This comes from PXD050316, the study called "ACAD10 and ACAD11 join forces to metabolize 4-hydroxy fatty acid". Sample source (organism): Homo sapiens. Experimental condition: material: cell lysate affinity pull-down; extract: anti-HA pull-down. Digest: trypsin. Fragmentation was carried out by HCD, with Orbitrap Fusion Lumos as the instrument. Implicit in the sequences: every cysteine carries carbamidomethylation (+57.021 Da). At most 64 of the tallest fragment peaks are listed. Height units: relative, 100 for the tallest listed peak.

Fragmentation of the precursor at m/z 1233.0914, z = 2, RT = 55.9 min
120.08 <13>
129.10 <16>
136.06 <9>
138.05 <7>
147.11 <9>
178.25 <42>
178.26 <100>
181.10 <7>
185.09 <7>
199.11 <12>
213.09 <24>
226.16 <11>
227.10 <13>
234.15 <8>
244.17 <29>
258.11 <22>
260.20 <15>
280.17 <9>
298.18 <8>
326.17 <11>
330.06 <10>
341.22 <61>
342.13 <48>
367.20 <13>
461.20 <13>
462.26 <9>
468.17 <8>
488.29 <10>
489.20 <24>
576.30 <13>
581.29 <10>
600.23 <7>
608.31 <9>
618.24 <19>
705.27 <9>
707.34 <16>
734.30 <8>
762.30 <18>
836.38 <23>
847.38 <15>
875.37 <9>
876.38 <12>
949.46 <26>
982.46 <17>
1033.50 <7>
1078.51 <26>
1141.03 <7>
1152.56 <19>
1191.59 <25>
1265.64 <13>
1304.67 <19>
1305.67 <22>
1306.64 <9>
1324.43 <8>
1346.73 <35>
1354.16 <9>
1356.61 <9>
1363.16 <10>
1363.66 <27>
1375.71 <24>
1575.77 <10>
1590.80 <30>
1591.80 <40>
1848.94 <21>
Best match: PDEFESGISQALLELEMNSDLK 0.99
Modified residues: none | Formula: C106H169N25O40S | Calculated mass: 2464.1679 Da | Share of listed intensity explained: 46% | Cleavages seen: 18 of 21 | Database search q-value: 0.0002 | Source protein: Small ribosomal subunit protein eS7 (RPS7, P62081) | Neutral mass: 2464.168 Da
Assigned peaks:
120.08,F immonium
129.10,y1-H2O
147.11,y1
185.09,a2
213.09,b2
260.20,y2
342.13,b3
461.20,a4
462.26,y4
489.20,b4
576.30,y5
600.23,b5-H2O
618.24,b5
705.27,b6
707.34,y6
734.30,a7
762.30,b7
836.38,y7
847.38,a8
875.37,b8
949.46,y8
1078.51,y9
1191.59,y10
1304.67,y11
1305.67,y11 isotope
1375.71,y12
1590.80,y14
1591.80,y14 isotope